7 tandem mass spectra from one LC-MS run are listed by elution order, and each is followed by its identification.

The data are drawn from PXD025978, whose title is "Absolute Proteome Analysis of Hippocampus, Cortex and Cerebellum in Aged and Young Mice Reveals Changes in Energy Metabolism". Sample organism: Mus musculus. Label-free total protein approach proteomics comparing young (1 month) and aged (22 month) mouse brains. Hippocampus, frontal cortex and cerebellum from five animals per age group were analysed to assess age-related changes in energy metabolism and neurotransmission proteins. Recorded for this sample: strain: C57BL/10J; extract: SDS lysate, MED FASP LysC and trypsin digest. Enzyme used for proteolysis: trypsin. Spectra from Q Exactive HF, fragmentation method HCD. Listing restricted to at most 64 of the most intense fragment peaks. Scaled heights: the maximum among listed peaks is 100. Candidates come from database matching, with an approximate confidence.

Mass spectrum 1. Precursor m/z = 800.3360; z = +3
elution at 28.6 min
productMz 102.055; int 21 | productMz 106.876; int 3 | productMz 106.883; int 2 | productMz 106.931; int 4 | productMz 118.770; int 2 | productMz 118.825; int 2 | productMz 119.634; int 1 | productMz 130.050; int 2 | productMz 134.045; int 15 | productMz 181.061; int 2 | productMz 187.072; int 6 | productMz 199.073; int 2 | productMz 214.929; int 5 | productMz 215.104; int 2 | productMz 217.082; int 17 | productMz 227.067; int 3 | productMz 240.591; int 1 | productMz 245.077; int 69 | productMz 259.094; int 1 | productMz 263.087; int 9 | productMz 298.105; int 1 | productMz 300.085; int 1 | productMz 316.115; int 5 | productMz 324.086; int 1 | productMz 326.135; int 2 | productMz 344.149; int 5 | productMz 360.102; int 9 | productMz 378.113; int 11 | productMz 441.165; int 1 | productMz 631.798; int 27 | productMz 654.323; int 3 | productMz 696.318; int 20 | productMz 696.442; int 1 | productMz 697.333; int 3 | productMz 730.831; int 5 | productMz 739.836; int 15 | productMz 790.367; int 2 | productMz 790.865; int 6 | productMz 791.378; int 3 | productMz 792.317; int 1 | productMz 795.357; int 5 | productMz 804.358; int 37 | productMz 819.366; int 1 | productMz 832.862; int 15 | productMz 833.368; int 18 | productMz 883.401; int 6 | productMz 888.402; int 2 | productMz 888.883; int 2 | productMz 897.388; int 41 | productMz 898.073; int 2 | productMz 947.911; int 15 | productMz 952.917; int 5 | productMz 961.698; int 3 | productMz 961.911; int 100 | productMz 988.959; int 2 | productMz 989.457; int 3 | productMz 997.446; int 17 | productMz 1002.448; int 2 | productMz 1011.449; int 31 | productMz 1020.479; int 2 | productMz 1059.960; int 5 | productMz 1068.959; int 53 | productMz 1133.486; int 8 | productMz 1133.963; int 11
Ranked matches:
1. LYERRGGGSGGGDESEGEEVDED (confidence 90%)
Formula: C94H143N29O45 | Taxon: Mus musculus
Interpreted peaks:
  961.911 b19^2
  245.077 y2-H2O
  1068.959 b21^2
  897.388 b18^2
  804.358 b16^2
  1011.449 b20^2
  631.798 b13^2
  102.055 Imm-E
  696.318 b14^2
  833.368 b17^2+i
  217.082 internal-ES
  134.045 y1
  739.836 b15^2
  832.862 b17^2
  378.113 y3
  263.087 y2
  360.102 y3-H2O
  1133.486 b22^2
  187.072 internal-EG
  316.115 internal-EGE
  795.357 b16-H2O^2
  730.831 b15-H2O^2
  1059.960 b21-H2O^2
  888.883 b18-NH3^2
  199.073 internal-ES-H2O
  215.104 internal-VD
  1002.448 b20-H2O^2
  298.105 internal-EGE-H2O
  259.094 internal-EE

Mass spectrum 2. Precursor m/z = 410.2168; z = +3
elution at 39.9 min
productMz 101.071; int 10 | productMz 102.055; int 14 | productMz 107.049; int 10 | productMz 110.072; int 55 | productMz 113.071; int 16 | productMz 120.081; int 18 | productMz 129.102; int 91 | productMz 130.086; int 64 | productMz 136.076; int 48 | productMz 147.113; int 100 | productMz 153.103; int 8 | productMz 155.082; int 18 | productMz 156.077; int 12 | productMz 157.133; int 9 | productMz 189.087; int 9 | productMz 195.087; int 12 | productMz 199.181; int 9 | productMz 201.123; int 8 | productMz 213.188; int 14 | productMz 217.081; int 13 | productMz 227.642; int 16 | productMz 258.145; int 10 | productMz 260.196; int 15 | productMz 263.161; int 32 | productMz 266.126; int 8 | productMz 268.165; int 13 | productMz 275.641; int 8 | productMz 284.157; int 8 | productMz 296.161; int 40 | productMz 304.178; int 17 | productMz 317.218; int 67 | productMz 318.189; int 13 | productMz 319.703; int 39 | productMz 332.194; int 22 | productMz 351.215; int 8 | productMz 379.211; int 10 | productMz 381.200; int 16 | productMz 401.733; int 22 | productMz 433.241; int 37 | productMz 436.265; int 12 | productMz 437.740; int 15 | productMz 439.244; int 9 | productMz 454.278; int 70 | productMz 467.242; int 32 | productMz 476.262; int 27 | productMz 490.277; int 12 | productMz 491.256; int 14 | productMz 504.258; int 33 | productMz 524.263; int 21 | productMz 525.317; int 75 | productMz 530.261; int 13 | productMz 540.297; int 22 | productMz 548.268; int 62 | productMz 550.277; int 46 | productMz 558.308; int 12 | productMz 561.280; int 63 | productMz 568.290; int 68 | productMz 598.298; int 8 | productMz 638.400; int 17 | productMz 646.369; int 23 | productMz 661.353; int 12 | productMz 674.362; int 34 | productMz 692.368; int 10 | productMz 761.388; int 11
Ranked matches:
1. RFYTIDTGQK (confidence 99%)
Formula: C55H85N15O17 | Taxon: Mus musculus
Interpreted peaks:
  147.113 y1
  129.102 y1-H2O
  568.290 b4
  130.086 y1-NH3
  548.268 y5
  136.076 Imm-Y
  550.277 b4-H2O
  433.241 y4
  467.242 b3
  540.297 a4
  332.194 y3
  120.081 Imm-F
  304.178 b2
  530.261 y5-H2O
  661.353 y6
  101.071 Imm-Q
  258.145 y2-NH3
  439.244 a3
  266.126 y5-NH3^2
  275.641 b4-H2O^2

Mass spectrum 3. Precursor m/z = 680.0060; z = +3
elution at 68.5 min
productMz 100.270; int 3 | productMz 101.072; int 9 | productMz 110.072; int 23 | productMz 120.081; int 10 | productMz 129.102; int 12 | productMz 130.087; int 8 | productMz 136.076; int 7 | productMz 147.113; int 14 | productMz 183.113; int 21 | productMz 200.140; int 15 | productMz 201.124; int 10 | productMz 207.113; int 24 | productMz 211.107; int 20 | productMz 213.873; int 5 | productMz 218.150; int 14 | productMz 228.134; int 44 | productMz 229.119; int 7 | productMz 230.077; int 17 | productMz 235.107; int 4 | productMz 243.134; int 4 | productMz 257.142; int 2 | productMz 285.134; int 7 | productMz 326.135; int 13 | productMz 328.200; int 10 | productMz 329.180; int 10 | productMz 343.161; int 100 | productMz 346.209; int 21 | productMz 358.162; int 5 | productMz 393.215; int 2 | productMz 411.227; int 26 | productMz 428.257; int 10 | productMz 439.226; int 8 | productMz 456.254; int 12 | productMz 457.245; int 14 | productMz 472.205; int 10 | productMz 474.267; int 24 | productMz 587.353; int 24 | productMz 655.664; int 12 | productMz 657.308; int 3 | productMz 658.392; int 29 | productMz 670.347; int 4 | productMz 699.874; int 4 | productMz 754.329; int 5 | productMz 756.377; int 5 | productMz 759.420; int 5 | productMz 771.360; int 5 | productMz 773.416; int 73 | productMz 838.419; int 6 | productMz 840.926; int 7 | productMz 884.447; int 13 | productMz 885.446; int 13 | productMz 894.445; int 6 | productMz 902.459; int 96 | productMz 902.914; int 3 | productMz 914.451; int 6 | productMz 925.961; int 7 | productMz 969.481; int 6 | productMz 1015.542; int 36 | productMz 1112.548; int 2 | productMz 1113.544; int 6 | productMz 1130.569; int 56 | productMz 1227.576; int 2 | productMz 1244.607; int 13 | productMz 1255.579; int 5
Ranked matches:
1. SFQNYIRQQSEISTHSI (confidence 90%)
Formula: C88H136N26O30 | Taxon: Mus musculus
Interpreted peaks:
  902.459 y15^2
  207.113 a2
  110.072 Imm-H
  457.245 y4
  201.124 y2-H2O
  120.081 Imm-F
  329.180 y6^2
  101.072 Imm-Q
  439.226 y4-H2O
  136.076 Imm-Y
  838.419 y14^2
  699.874 y12^2
  235.107 b2

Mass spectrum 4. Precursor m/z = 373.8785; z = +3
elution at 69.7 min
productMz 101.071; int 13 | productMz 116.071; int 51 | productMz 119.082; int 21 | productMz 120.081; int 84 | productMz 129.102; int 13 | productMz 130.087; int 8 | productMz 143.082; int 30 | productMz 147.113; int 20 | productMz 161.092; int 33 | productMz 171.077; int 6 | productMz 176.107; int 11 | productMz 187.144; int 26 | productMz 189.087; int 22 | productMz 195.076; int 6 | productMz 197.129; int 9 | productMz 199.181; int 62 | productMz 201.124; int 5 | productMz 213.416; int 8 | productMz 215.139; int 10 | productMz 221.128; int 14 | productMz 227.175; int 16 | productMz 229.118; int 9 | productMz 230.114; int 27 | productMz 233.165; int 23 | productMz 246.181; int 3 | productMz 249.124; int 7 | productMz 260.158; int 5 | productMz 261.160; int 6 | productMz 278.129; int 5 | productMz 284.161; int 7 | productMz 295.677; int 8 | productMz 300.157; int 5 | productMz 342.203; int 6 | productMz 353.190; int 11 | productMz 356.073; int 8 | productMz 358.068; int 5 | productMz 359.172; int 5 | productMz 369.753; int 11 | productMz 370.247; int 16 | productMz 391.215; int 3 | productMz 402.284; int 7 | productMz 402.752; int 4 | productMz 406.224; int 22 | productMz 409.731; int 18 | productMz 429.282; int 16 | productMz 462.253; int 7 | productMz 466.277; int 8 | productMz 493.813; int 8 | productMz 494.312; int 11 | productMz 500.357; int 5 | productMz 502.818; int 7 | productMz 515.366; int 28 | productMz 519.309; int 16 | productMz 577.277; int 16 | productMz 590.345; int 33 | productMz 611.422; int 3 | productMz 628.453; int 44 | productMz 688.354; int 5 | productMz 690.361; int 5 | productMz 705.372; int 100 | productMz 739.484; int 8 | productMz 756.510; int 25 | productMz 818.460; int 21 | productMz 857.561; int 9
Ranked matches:
1. STLIDALCRK (confidence 99%)
Formula: C47H86N14O15S | Taxon: Mus musculus
Interpreted peaks:
  705.372 y6
  590.345 y5
  161.092 a2
  189.087 b2
  406.224 y3
  818.460 y7
  147.113 y1
  409.731 y7^2
  519.309 y4
  129.102 y1-H2O
  353.190 y6^2
  130.087 y1-NH3
  466.277 y8^2
  295.677 y5^2
  284.161 b3-H2O
  171.077 b2-H2O
  342.203 internal-LID
  300.157 internal-IDA
  260.158 y4^2
Likely co-fragmented peptide: LFTQILRVK (3+, m/z 373.24): y2 246.181, b2 261.160, y3 402.284, y4 515.366, y5 628.453, y6 756.510, y7 857.561

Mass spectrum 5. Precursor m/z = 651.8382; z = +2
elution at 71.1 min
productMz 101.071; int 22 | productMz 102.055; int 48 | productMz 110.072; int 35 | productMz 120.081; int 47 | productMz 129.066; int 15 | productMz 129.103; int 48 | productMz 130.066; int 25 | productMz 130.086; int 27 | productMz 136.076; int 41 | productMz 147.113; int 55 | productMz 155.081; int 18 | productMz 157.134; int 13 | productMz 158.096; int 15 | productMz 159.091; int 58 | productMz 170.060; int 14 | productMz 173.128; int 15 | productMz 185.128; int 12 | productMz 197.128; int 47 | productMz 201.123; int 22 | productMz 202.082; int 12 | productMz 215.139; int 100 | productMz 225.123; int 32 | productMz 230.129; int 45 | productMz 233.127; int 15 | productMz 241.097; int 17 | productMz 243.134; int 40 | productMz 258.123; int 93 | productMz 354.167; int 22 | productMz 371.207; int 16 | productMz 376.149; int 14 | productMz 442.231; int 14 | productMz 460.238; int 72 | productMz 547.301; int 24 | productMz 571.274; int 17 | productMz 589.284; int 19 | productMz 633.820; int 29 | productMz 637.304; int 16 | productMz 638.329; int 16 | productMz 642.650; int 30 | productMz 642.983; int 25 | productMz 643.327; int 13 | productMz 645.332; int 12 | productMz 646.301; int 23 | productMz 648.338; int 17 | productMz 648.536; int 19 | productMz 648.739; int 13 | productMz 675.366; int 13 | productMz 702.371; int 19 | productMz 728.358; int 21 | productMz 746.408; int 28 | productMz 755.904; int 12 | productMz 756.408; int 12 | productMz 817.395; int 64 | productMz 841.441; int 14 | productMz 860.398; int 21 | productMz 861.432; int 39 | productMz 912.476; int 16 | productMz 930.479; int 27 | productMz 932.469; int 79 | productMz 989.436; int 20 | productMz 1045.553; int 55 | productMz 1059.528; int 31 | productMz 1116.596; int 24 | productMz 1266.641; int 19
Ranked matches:
1. WAIADAQSAIEK (confidence 99%)
Formula: C58H91N15O19
Interpreted peaks:
  258.123 b2
  932.469 y9
  159.091 Imm-W
  1045.553 y10
  147.113 y1
  129.103 y1-H2O
  102.055 Imm-E
  230.129 a2
  861.432 y8
  746.408 y7
  130.086 y1-NH3
  547.301 y5
  1116.596 y11
  101.071 Imm-Q
  371.207 b3
  675.366 y6
  643.327 precursor-NH3^2
Likely co-fragmented peptide: EIEIDIEPTDK (2+, m/z 651.33): b2 243.134, y4 460.238, y5 589.284, y6 702.371, y7 817.395, y8 930.479, y9 1059.528

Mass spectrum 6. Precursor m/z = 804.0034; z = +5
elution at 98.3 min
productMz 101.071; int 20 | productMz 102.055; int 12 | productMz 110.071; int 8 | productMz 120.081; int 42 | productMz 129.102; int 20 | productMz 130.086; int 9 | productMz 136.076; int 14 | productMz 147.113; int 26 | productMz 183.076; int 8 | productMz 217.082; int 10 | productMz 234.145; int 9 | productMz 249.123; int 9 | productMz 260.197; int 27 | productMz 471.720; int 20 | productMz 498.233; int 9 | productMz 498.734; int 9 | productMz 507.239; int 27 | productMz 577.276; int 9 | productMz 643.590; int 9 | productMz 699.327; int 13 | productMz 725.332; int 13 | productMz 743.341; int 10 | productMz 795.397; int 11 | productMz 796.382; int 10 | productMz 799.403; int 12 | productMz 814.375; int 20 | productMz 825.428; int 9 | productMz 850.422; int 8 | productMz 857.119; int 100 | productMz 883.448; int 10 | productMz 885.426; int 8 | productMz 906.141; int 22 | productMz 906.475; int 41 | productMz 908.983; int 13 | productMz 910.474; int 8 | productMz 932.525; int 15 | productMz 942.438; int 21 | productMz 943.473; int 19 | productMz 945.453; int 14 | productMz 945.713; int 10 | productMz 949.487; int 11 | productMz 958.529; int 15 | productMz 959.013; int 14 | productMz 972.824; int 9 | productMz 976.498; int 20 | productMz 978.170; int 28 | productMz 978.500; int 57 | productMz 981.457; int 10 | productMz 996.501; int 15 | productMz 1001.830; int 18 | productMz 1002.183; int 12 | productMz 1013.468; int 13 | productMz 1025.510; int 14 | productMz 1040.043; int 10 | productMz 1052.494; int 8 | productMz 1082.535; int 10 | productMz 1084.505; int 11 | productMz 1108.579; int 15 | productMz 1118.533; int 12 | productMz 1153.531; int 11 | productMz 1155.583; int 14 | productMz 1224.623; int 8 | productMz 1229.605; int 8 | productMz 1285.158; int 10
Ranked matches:
1. ETFHDIAQAASEFPGAQHYVGGNAALIGQRFAANTDLK (confidence 90%)
Formula: C178H267N51O56 | Taxon: Mus musculus
Interpreted peaks:
  857.119 y25^3
  978.500 y28^3+i
  120.081 Imm-F
  906.475 y26^3+i
  978.170 y28^3
  507.239 b9^2
  260.197 y2
  147.113 y1
  906.141 y26^3
  942.438 b8
  101.071 Imm-Q
  129.102 y1-H2O
  471.720 b8^2
  814.375 b7
  1001.830 y29^3
  1108.579 y21^2
  958.529 y19^2
  1025.510 y30^3
  136.076 Imm-Y
  908.983 y18^2
  1013.468 b9
  725.332 b6-H2O
  102.055 a1
  1084.505 b10
  1153.531 b11-H2O
  743.341 b6
  1285.158 y25^2
  1040.043 y20^2
  217.082 internal-SE
  249.123 internal-TF
  577.276 b11-H2O^2
  130.086 y1-NH3
  498.734 b9-NH3^2
  498.233 b9-H2O^2
  110.071 Imm-H

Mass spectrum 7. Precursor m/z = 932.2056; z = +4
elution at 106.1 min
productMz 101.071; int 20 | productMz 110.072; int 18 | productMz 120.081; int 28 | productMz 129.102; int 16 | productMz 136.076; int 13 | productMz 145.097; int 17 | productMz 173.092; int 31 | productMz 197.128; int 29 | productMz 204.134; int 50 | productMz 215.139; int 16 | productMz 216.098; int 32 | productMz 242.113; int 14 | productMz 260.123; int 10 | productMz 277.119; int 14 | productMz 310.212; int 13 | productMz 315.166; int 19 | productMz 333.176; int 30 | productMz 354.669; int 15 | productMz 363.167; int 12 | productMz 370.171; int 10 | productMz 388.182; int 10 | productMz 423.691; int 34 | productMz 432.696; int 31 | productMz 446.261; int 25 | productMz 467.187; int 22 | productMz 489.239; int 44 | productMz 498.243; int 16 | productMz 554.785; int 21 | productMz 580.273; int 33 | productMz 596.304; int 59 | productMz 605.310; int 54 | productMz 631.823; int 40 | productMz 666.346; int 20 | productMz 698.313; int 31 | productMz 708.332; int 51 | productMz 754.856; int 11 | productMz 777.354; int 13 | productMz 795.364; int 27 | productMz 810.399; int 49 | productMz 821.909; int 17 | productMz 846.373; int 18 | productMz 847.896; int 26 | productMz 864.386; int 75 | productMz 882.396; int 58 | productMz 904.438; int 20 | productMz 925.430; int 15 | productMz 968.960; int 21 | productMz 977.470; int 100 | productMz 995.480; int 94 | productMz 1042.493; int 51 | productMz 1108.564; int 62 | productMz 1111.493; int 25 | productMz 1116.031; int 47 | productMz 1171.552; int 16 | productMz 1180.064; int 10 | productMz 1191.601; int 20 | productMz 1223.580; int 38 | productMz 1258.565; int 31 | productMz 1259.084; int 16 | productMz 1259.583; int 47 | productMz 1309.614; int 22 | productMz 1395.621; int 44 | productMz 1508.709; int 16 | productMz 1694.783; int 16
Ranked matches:
1. (ac)-AESHLQSSLITASQFFEIWLHFDADGSGYLEGK (confidence 99%)
Formula: C170H245N41O54 | Taxon: Mus musculus
Interpreted peaks:
  977.470 b9-H2O
  995.480 b9
  864.386 b8-H2O
  1108.564 b10
  596.304 b11-H2O^2
  882.396 b8
  605.310 b11^2
  708.332 b6
  1042.493 y18^2
  204.134 y2
  810.399 y8
  1116.031 y19^2
  1259.583 y22^2+i
  489.239 b9-H2O^2
  1395.621 y13
  631.823 b12-H2O^2
  1223.580 y21^2
  580.273 b5
  216.098 internal-QS
  1258.565 y12
  173.092 internal-TA
  698.313 y13^2
  432.696 b8-H2O^2
  333.176 y3
  197.128 internal-IT-H2O
  120.081 Imm-F
  795.364 b7
  847.896 y15^2
  1111.493 y11
  446.261 y4
  467.187 b4
  1309.614 y23^2
  968.960 y17^2
  554.785 b10^2
  904.438 y16^2
  101.071 Imm-Q
  1191.601 b11-H2O
  666.346 y6
  315.166 y3-H2O
  110.072 Imm-H
  145.097 internal-TA-CO
  821.909 b15^2
  215.139 internal-IT
  1508.709 y14
  129.102 y1-H2O
  1259.084 y22^2
  498.243 b9^2
  1694.783 y15
  1171.552 y20-NH3^2
  354.669 b6^2
  925.430 y9
  277.119 internal-FE
  242.113 internal-TAS-H2O
  777.354 b7-H2O
  136.076 Imm-Y
  363.167 internal-SQF
  754.856 y14^2
  1180.064 y20^2
  388.182 internal-TASQ
  260.123 internal-TAS